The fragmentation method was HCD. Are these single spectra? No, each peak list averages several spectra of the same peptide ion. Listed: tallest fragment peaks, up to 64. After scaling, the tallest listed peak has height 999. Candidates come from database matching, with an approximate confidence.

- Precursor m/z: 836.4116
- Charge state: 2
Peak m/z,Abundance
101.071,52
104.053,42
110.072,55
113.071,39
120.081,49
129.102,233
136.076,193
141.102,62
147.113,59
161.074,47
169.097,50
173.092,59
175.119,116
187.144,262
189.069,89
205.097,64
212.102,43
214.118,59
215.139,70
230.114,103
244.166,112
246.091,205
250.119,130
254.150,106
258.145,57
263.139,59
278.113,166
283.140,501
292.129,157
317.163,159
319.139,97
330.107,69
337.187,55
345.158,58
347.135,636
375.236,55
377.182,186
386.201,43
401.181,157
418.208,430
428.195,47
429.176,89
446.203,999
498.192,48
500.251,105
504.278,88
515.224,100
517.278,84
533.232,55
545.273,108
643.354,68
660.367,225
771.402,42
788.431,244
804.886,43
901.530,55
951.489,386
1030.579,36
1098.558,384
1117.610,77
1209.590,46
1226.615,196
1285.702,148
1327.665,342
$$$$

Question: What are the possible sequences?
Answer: GMGVTQFYQGVETVR
Reliability: 0.99

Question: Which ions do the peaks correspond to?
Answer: 446.203 -> b5, 418.208 -> a5, 951.489 -> y8, 1098.558 -> y9, 1327.665 -> y11, 788.431 -> y7, 660.367 -> y6, 246.091 -> b3, 1226.615 -> y10, 136.076 -> imm(Y), 377.182 -> TQF internal, 317.163 -> a4, 292.129 -> YQ internal, 175.119 -> y1, 230.114 -> TQ internal, 189.069 -> b2, 504.278 -> y4, 345.158 -> b4, 258.145 -> GVT internal, 375.236 -> y3, 101.071 -> imm(Q), 120.081 -> imm(F), 428.195 -> b5-H2O, 161.074 -> a2, 1209.590 -> y10-NH3, 212.102 -> TQ-H2O internal, 386.201 -> y7-NH3^2, 104.053 -> imm(M), 771.402 -> y7-NH3

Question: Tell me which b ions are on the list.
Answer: b2, b3, b4 and b5.